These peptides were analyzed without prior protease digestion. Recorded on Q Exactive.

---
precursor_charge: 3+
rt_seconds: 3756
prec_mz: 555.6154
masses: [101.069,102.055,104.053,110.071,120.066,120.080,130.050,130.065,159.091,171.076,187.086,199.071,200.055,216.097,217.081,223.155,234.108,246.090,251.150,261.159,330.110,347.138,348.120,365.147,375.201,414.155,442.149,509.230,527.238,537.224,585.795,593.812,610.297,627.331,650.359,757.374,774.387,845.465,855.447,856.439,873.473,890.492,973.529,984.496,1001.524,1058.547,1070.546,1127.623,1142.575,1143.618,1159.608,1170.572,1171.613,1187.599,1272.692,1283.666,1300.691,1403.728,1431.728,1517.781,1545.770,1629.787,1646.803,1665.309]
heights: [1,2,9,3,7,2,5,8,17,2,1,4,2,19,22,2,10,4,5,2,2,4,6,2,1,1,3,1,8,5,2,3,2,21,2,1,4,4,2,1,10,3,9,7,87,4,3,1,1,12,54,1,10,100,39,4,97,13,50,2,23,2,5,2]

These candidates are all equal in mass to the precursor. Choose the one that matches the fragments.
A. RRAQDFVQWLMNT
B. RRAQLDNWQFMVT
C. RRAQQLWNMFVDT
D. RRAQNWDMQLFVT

RRAQDFVQWLMNT, option A. The matched b and y ions number 11 for A, 2 for B, 2 for C and 2 for D.

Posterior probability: 0.99
Peak annotations:
  1187.599 b9
  1300.691 b10
  1001.524 b8
  1159.608 a9
  1431.728 b11
  1272.692 a10
  1545.770 b12
  217.081 y2-NH3
  627.331 b5
  216.097 y2-H2O
  159.091 W immonium
  1403.728 a11
  234.108 y2
  873.473 b7
  973.529 a8
  104.053 M immonium
  984.496 b8-NH3
  120.066 y1
  348.120 y3-NH3
  246.090 internal-MN
  774.387 b6
  347.138 y3-H2O
  1283.666 b10-NH3
  102.055 y1-H2O
  855.447 b7-H2O
  365.147 y3
  585.795 b9-NH3++
  610.297 b5-NH3
  1517.781 a12
  120.080 F immonium
  757.374 b6-NH3
  375.201 internal-FVQ
  856.439 b7-NH3
  1170.572 b9-NH3